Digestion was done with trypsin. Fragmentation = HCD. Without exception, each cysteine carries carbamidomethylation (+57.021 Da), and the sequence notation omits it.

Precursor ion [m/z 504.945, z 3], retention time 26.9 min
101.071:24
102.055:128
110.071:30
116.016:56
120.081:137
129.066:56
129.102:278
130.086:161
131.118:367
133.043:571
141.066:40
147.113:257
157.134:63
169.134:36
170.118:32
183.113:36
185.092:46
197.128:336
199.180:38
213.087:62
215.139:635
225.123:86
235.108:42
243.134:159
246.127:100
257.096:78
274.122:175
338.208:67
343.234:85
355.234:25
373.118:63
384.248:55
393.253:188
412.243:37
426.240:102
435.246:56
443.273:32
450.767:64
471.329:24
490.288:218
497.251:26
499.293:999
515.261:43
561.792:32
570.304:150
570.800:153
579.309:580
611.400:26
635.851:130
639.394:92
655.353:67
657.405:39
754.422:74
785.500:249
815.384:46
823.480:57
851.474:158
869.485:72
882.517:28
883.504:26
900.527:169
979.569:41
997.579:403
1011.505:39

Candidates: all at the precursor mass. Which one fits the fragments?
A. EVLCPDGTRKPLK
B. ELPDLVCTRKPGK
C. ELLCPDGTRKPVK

Option C.

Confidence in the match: near certain, 99%
Fragment matches: 102.055 is a1 | 129.102 is y1-H2O | 130.086 is y1-NH3 | 133.043 is imm. C(cam) | 147.113 is y1 | 169.134 is internal PV-CO | 185.092 is internal PD-CO | 197.128 is internal PV | 213.087 is internal PD | 215.139 is a2 | 225.123 is b2-H2O | 243.134 is b2 | 246.127 is internal LC-CO | 274.122 is internal LC | 338.208 is b3-H2O | 343.234 is y3 | 373.118 is internal CPD | 384.248 is y7-H2O++ | 393.253 is y7++ | 443.273 is internal GTRK | 450.767 is y8++ | 471.329 is y4 | 490.288 is y9-H2O++ | 499.293 is y9++ | 570.304 is y10-H2O++ | 570.800 is y10-NH3++ | 579.309 is y10++ | 635.851 is y11++ | 655.353 is internal PDGTRK | 785.500 is y7 | 882.517 is y8-H2O | 883.504 is y8-NH3 | 900.527 is y8 | 979.569 is y9-H2O | 997.579 is y9